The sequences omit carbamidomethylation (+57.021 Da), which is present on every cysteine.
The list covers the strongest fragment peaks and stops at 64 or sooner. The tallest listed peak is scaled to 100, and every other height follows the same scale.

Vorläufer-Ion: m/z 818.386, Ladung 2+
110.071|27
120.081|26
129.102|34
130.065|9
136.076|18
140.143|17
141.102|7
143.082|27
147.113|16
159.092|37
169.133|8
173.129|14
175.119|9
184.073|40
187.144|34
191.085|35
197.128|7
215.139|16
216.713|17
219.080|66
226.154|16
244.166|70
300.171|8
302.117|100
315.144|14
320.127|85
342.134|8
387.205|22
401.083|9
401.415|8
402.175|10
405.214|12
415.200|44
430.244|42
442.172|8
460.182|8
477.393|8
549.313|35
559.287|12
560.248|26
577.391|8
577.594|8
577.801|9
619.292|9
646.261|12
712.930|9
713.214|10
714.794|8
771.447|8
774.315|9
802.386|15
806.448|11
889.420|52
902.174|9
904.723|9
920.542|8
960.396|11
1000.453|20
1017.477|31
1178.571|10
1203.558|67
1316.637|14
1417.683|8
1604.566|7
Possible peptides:
1. SMTIWQSGWEWPK: 99%
Calculated mass: 1634.7551 Da | Explained intensity: 64% | Organism: Phaffia rhodozyma | Observed mass: 1634.757 Da
Matched peaks:
110.071|27 <unknown>
120.081|26 <unknown>
129.102|34 <y1-H2O>
130.065|9 <unknown>
136.076|18 <unknown>
140.143|17 <unknown>
141.102|7 <unknown>
143.082|27 <unknown>
147.113|16 <y1>
159.092|37 <Imm-W>
169.133|8 <unknown>
173.129|14 <unknown>
175.119|9 <unknown>
184.073|40 <unknown>
187.144|34 <TI-CO internal>
191.085|35 <a2>
197.128|7 <TI-H2O internal>
215.139|16 <TI internal>
216.713|17 <unknown>
219.080|66 <b2>
226.154|16 <y2-H2O>
244.166|70 <y2>
300.171|8 <IW internal>
302.117|100 <b3-H2O>
315.144|14 <WQ internal>
320.127|85 <b3>
342.134|8 <unknown>
387.205|22 <unknown>
401.083|9 <unknown>
401.415|8 <unknown>
402.175|10 <WQS internal>
405.214|12 <unknown>
415.200|44 <b4-H2O>
430.244|42 <y3>
442.172|8 <unknown>
460.182|8 <SGWE internal>
477.393|8 <unknown>
549.313|35 <unknown>
559.287|12 <y4>
560.248|26 <unknown>
577.391|8 <unknown>
577.594|8 <unknown>
577.801|9 <unknown>
619.292|9 <b5>
646.261|12 <unknown>
712.930|9 <unknown>
713.214|10 <unknown>
714.794|8 <unknown>
771.447|8 <unknown>
774.315|9 <unknown>
802.386|15 <y6>
806.448|11 <unknown>
889.420|52 <y7>
902.174|9 <unknown>
904.723|9 <unknown>
920.542|8 <unknown>
960.396|11 <unknown>
1000.453|20 <y8-NH3>
1017.477|31 <y8>
1178.571|10 <unknown>
1203.558|67 <y9>
1316.637|14 <y10>
1417.683|8 <y11>
1604.566|7 <unknown>

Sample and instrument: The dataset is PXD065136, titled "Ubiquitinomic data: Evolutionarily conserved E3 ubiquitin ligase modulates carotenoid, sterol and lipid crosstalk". Sampled organism(s): Phaffia rhodozyma. The sample: strain: CBS 6938; material: cells; time: 12 h culture; extract: K-ε-GG ubiquitin remnant peptide enrichment. Protease used: trypsin. The peptide ions were fragmented by HCD; the mass spectrometer was Q Exactive HF-X.